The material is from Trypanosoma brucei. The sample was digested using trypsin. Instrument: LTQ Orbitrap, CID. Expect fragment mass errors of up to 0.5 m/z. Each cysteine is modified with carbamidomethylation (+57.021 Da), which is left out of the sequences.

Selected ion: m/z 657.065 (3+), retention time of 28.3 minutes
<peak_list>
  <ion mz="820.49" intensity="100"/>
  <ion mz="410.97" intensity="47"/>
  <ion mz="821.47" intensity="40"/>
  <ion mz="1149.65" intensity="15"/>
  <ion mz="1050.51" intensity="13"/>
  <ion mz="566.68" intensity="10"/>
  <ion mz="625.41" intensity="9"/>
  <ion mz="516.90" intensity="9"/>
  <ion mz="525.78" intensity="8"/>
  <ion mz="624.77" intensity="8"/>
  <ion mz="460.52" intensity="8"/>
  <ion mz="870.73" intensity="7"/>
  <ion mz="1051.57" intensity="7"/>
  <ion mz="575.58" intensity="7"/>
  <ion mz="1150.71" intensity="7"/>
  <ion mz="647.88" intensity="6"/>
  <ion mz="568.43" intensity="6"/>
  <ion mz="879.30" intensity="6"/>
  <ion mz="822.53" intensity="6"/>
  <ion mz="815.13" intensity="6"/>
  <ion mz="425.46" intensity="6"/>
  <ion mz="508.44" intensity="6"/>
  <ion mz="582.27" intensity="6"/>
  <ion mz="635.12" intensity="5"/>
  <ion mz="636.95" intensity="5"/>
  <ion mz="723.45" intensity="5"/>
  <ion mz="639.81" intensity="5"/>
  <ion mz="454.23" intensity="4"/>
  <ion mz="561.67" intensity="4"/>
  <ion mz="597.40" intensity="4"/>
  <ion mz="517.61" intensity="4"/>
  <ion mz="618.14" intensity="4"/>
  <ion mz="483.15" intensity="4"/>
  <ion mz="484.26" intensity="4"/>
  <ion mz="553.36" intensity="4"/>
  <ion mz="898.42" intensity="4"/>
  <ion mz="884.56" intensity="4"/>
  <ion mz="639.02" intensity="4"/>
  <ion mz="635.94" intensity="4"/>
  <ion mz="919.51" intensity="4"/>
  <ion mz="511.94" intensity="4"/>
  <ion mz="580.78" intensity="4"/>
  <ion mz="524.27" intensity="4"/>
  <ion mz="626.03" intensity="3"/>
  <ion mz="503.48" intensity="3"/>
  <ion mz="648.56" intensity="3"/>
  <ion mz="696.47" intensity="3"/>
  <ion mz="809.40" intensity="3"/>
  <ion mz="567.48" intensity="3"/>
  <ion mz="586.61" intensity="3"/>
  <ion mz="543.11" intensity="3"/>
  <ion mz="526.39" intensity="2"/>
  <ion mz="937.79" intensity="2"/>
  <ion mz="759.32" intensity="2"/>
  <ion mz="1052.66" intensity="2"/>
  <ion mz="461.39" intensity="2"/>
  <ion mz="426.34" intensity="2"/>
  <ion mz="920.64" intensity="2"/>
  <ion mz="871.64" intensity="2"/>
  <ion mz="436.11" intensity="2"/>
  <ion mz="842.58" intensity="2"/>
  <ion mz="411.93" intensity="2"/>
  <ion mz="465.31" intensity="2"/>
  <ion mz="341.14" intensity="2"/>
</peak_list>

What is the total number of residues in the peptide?
18 amino acid residues.

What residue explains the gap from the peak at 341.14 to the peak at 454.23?
It works out to 113.09, which fits leucine or isoleucine (L/I) (residue mass 113.08).

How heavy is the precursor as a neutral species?
The neutral mass is 1968.173 Da, from (m/z − 1.00728) × 3.

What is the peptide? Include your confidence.
LVQLNKPASVVPAQVHIR
Confidence: 99%
Next best: none

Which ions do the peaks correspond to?
  524.27 y4
  820.49 y7
  410.97 y7 2+
  919.51 y8
  460.52 y8 2+
  553.36 y10 2+
  815.13 y15 2+
  341.14 b3
  454.23 b4
  568.43 b5
  696.47 b6
  1050.51 b10
  525.78 b10 2+
  1149.65 b11
  516.90 b10-H2O 2+
  566.68 b11-H2O 2+
  821.47 y7 13C
  920.64 y8 13C
  1051.57 b10 13C
  1150.71 b11 13C